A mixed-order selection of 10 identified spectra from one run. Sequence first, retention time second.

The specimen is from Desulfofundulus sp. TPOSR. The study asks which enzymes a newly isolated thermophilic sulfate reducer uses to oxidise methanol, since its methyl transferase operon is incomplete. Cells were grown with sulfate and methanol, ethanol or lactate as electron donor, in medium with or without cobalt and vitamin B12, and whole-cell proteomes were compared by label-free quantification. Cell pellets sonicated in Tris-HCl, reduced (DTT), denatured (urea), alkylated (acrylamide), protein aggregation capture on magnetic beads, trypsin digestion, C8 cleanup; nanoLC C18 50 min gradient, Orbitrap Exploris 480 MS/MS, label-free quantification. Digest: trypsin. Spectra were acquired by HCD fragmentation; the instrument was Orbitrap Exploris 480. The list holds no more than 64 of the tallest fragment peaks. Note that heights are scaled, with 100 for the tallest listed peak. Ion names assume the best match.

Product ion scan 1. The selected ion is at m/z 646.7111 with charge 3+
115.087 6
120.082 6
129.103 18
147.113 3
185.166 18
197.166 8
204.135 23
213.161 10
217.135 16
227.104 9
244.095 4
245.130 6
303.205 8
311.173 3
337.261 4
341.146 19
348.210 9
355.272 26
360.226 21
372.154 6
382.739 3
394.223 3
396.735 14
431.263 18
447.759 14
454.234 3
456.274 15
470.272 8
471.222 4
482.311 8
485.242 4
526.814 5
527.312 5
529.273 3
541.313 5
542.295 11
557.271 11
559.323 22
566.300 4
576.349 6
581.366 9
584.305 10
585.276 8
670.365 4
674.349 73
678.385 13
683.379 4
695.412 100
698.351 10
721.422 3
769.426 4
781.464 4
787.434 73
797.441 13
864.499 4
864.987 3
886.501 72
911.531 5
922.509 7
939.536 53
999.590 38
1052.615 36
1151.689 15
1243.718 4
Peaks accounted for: 147.113 -> y1 +K, 204.135 -> y2 +G, 303.205 -> y3 +V, 360.226 -> y4 +G, 431.263 -> y5 +A, 559.323 -> y6 +Q, 674.349 -> y7 +D, 787.434 -> y8 +L, 394.223 -> y8^2, 886.501 -> y9 +V, 999.590 -> y10 +I, 1243.718 -> y12 +PF, 355.272 -> b3 +KIL, 581.366 -> b5 +PE, 695.412 -> b6 +N, 348.210 -> b6^2, 396.735 -> b7^2 +P, 939.536 -> b8 +F, 470.272 -> b8^2, 1052.615 -> b9 +I, 526.814 -> b9^2, 1151.689 -> b10 +V, 576.349 -> b10^2, 129.103 -> y1-H2O, 542.295 -> y6-NH3, 769.426 -> y8-H2O, 337.261 -> b3-H2O, 678.385 -> b6-NH3, 922.509 -> b8-NH3, 185.166 -> internal IV-CO, 213.161 -> internal IV, 217.135 -> internal PF-CO, 227.104 -> internal PE, 244.095 -> internal EN, 245.130 -> internal PF, 341.146 -> internal PEN, 372.154 -> internal DQAG, 454.234 -> internal LPEN, 698.351 -> internal PENPFI, 120.082 -> imm(F), 527.312 -> b9^2+i
Best candidate: KILPENPFIVLDQAGVGK, probability 99%
Retention time: 38.7 min

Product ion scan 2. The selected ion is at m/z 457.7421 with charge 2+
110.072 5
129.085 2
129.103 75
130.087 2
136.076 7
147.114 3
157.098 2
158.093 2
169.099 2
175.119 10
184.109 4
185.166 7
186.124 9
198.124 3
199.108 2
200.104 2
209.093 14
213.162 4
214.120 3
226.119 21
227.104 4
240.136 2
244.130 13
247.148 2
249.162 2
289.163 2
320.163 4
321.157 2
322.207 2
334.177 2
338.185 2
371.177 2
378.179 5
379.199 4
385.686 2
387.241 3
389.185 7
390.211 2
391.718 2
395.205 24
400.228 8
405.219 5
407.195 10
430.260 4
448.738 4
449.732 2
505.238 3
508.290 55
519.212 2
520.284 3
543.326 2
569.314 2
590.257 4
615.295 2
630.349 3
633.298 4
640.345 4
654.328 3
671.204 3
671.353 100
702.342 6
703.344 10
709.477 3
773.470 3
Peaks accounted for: 175.119 -> y1 +R, 338.185 -> y2 +Y, 395.205 -> y3 +G, 508.290 -> y4 +L, 671.353 -> y5 +Y, 400.228 -> y6^2 +K, 244.130 -> b2 +DK, 407.195 -> b3 +Y, 520.284 -> b4 +L, 158.093 -> y1-NH3, 321.157 -> y2-NH3, 378.179 -> y3-NH3, 654.328 -> y5-NH3, 391.718 -> y6-NH3^2, 226.119 -> b2-H2O, 227.104 -> b2-NH3, 389.185 -> b3-H2O, 379.199 -> a3, 448.738 -> precursor-H2O^2, 334.177 -> internal YLG, 136.076 -> imm(Y)
Best candidate: DKYLGYR, probability 99%
Retention time: 14.9 min

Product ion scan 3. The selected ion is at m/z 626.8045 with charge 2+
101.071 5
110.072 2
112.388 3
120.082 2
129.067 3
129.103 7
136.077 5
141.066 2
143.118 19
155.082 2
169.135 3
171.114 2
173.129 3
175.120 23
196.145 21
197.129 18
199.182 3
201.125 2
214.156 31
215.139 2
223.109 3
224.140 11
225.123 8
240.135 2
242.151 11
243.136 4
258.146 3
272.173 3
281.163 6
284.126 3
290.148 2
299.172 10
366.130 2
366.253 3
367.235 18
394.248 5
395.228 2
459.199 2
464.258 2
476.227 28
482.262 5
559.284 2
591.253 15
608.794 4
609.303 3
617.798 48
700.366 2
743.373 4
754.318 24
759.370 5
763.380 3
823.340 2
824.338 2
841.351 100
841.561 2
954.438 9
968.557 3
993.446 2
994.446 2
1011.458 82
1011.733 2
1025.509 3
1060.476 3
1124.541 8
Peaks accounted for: 175.120 -> y1 +R, 290.148 -> y2 +D, 476.227 -> y3 +W, 591.253 -> y4 +D, 754.318 -> y5 +Y, 841.351 -> y6 +S, 954.438 -> y7 +I, 1011.458 -> y8 +G, 1124.541 -> y9 +L, 242.151 -> b2 +QL, 299.172 -> b3 +G, 459.199 -> y3-NH3, 823.340 -> y6-H2O, 993.446 -> y8-H2O, 224.140 -> b2-H2O, 225.123 -> b2-NH3, 281.163 -> b3-H2O, 394.248 -> b4-H2O, 395.228 -> b4-NH3, 482.262 -> b5-NH3, 759.370 -> b7-H2O, 1060.476 -> b9-H2O, 101.071 -> a1, 214.156 -> a2, 617.798 -> precursor-H2O^2, 143.118 -> internal LG-CO, 171.114 -> internal LG, 173.129 -> internal IS-CO, 201.125 -> internal IS, 240.135 -> internal GIS-H2O, 258.146 -> internal GIS, 366.130 -> internal SYD, 136.077 -> imm(Y), 824.338 -> y6-H2O+i, 994.446 -> y8-H2O+i
Best candidate: QLGISYDWDR, probability 99%
Retention time: 31.2 min

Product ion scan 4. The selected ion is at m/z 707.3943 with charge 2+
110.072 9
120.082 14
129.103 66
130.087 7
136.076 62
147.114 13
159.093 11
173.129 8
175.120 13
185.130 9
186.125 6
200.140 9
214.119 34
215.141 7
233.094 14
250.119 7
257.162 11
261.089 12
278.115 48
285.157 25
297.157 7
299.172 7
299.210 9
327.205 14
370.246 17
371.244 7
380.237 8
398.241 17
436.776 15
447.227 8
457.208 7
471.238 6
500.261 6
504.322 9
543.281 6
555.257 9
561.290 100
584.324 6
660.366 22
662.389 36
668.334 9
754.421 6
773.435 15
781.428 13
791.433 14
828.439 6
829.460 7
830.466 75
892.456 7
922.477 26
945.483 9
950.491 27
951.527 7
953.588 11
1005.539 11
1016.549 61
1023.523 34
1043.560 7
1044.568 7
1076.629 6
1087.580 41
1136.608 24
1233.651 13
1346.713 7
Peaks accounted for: 147.114 -> y1 +K, 561.290 -> y5, 660.366 -> y6 +V, 773.435 -> y7 +I, 830.466 -> y8 +G, 1016.549 -> y9 +W, 1087.580 -> y10 +A, 214.119 -> b3 +GGV, 327.205 -> b4 +I, 398.241 -> b5 +A, 584.324 -> b6 +W, 754.421 -> b8 +GI, 129.103 -> y1-H2O, 130.087 -> y1-NH3, 543.281 -> y5-H2O, 500.261 -> y9-NH3^2, 186.125 -> a3, 299.210 -> a4, 370.246 -> a5, 159.093 -> imm(W)
Best candidate: GGVIAWGIVPTSEK, probability 99%
Retention time: 34.0 min

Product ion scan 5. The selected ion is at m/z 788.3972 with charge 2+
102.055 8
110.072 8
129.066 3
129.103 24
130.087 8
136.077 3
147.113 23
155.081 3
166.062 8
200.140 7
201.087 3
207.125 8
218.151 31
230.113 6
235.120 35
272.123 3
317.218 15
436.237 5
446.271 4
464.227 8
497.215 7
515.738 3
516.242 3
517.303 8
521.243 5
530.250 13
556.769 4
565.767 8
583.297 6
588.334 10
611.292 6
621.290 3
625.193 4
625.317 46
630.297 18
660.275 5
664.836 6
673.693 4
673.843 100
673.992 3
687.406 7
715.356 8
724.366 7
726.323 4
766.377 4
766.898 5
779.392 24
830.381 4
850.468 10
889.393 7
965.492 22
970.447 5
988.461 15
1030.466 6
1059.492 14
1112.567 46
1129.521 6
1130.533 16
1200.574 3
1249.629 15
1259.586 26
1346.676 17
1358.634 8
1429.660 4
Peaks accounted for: 147.113 -> y1 +K, 218.151 -> y2 +A, 317.218 -> y3 +V, 517.303 -> y5 +AE, 588.334 -> y6 +A, 687.406 -> y7 +V, 850.468 -> y8 +Y, 965.492 -> y9 +D, 1112.567 -> y10 +F, 1249.629 -> y11 +H, 625.317 -> y11^2, 1346.676 -> y12 +P, 673.843 -> y12^2, 724.366 -> y13^2 +T, 129.066 -> b2 +GA, 230.113 -> b3 +T, 464.227 -> b5 +PH, 611.292 -> b6 +F, 726.323 -> b7 +D, 889.393 -> b8 +Y, 988.461 -> b9 +V, 1059.492 -> b10 +A, 530.250 -> b10^2, 1130.533 -> b11 +A, 565.767 -> b11^2, 1259.586 -> b12 +E, 630.297 -> b12^2, 1358.634 -> b13 +V, 1429.660 -> b14 +A, 129.103 -> y1-H2O, 130.087 -> y1-NH3, 200.140 -> y2-H2O, 664.836 -> y12-H2O^2, 715.356 -> y13-H2O^2, 970.447 -> b9-H2O, 521.243 -> b10-H2O^2, 556.769 -> b11-H2O^2, 621.290 -> b12-H2O^2, 583.297 -> a6, 779.392 -> precursor-H2O^2, 201.087 -> internal AE, 207.125 -> internal PH-CO, 235.120 -> internal PH, 272.123 -> internal AAE, 497.215 -> internal PHFD, 660.275 -> internal PHFDY, 102.055 -> imm(E), 110.072 -> imm(H), 136.077 -> imm(Y)
Best candidate: GATPHFDYVAAEVAK, probability 99%
Retention time: 25.3 min

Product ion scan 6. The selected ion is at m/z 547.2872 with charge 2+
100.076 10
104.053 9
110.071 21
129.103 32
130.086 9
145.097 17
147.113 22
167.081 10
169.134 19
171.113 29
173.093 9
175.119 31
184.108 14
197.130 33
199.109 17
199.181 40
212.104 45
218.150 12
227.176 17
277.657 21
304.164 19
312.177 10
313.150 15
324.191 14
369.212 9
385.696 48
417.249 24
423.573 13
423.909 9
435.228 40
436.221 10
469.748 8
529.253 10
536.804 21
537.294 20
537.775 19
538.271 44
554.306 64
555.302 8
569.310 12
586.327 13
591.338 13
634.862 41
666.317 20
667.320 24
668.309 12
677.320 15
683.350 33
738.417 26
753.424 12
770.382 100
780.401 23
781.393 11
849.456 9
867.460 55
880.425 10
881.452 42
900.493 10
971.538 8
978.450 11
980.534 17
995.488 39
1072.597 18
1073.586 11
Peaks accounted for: 175.119 -> y1 +R, 304.164 -> y2 +E, 417.249 -> y3 +L, 554.306 -> y4 +H, 277.657 -> y4^2, 683.350 -> y5 +E, 770.382 -> y6 +S, 385.696 -> y6^2, 435.228 -> y7^2 +V, 324.191 -> b3 +(pyro)-QIV, 677.320 -> b6 +SEH, 666.317 -> y5-NH3, 197.130 -> a2, 110.071 -> imm(H)
Best candidate: (pyro)-QIVSEHLER, probability 99%
Retention time: 21.6 min

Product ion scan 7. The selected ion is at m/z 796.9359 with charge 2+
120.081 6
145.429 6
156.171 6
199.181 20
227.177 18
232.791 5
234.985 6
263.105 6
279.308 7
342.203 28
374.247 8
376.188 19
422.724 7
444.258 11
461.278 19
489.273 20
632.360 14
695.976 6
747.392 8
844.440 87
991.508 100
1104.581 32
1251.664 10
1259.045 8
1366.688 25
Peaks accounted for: 632.360 -> y5, 747.392 -> y6 +D, 844.440 -> y7 +P, 422.724 -> y7^2, 991.508 -> y8 +F, 1104.581 -> y9 +I, 1251.664 -> y10 +F, 1366.688 -> y11 +D, 227.177 -> b2 +LL, 342.203 -> b3 +D, 489.273 -> b4 +F, 199.181 -> a2, 461.278 -> a4, 263.105 -> internal DF, 376.188 -> internal LDF, 120.081 -> imm(F)
Best candidate: LLDFIFPDMNIVR, probability 99%
Retention time: 51.8 min

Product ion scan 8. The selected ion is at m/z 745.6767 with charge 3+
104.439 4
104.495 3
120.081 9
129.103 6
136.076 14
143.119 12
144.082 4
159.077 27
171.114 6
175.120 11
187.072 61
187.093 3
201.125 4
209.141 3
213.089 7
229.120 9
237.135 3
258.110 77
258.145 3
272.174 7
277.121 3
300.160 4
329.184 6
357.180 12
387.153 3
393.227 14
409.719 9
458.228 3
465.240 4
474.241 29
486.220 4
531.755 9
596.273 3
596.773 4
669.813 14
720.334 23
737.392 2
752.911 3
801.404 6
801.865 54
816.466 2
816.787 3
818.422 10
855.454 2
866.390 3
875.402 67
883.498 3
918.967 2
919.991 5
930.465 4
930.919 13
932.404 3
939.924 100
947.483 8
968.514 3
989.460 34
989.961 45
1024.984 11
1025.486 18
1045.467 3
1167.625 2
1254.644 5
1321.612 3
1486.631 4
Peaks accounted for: 175.120 -> y1 +R, 393.227 -> y3 +AF, 818.422 -> y7, 409.719 -> y7^2, 947.483 -> y8 +E, 474.241 -> y8^2, 531.755 -> y9^2 +D, 596.273 -> y10^2 +E, 669.813 -> y11^2 +F, 720.334 -> y12^2 +T, 801.865 -> y13^2 +Y, 875.402 -> y14^2 +F, 939.924 -> y15^2 +E, 989.460 -> y16^2 +V, 1024.984 -> y17^2 +A, 187.072 -> b2 +DA, 258.110 -> b3 +A, 357.180 -> b4 +V, 486.220 -> b5 +E, 801.404 -> y7-NH3, 465.240 -> y8-H2O^2, 1045.467 -> y9-NH3, 866.390 -> y14-H2O^2, 930.919 -> y15-H2O^2, 159.077 -> a2, 329.184 -> a4, 458.228 -> a5, 143.119 -> internal AV-CO, 171.114 -> internal AV, 201.125 -> internal VE-CO, 229.120 -> internal VE, 277.121 -> internal EF, 120.081 -> imm(F), 136.076 -> imm(Y), 596.773 -> y10^2+i, 989.961 -> y16^2+i, 1025.486 -> y17^2+i
Best candidate: DAAVEFYTFEDEPGRDAFR, probability 99%
Retention time: 35.1 min

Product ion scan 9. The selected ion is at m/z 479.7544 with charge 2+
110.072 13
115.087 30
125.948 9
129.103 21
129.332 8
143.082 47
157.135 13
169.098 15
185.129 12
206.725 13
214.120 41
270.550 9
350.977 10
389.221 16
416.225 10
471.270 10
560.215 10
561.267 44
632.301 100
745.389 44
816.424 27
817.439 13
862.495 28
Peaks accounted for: 389.221 -> y4, 561.267 -> y6 +GD, 632.301 -> y7 +A, 745.389 -> y8 +L, 816.424 -> y9 +A, 143.082 -> b2 +AA, 214.120 -> b3 +A, 129.103 -> y1-H2O, 115.087 -> a2, 157.135 -> internal AL-CO, 185.129 -> internal AL
Best candidate: AAALAGDGGQK, probability 99%
Retention time: 8.9 min

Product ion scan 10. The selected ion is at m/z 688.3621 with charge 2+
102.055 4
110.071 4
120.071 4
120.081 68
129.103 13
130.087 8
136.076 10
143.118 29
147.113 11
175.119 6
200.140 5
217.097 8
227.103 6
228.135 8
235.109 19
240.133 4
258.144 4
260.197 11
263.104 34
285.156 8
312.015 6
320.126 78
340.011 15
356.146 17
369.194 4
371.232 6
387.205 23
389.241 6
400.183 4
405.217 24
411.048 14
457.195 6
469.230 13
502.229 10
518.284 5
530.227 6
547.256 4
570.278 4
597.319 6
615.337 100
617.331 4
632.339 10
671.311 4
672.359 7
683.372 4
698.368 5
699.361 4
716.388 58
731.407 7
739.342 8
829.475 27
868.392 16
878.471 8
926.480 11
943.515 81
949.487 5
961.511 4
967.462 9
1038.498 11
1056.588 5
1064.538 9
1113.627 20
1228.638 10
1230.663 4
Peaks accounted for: 147.113 -> y1 +K, 260.197 -> y2 +L, 389.241 -> y3 +E, 518.284 -> y4 +E, 615.337 -> y5 +P, 716.388 -> y6 +T, 829.475 -> y7 +L, 943.515 -> y8 +N, 1056.588 -> y9 +I, 1113.627 -> y10 +G, 1228.638 -> y11 +D, 263.104 -> b2 +FD, 320.126 -> b3 +G, 547.256 -> b5 +IN, 129.103 -> y1-H2O, 130.087 -> y1-NH3, 371.232 -> y3-H2O, 597.319 -> y5-H2O, 698.368 -> y6-H2O, 699.361 -> y6-NH3, 926.480 -> y8-NH3, 530.227 -> b5-NH3, 235.109 -> a2, 200.140 -> internal IN-CO, 227.103 -> internal PE, 228.135 -> internal IN, 285.156 -> internal GIN, 356.146 -> internal PEE, 400.183 -> internal DGIN, 457.195 -> internal TPEE, 469.230 -> internal PEEL, 102.055 -> imm(E), 120.081 -> imm(F)
Best candidate: FDGINLTPEELK, probability 99%
Probable co-eluting peptide: EALDAFVEVTQR (2+, m/z 689.36): 175.119 -> y1, 632.339 -> y5, 731.407 -> y6, 878.471 -> y7, 1064.538 -> y9
Retention time: 33.1 min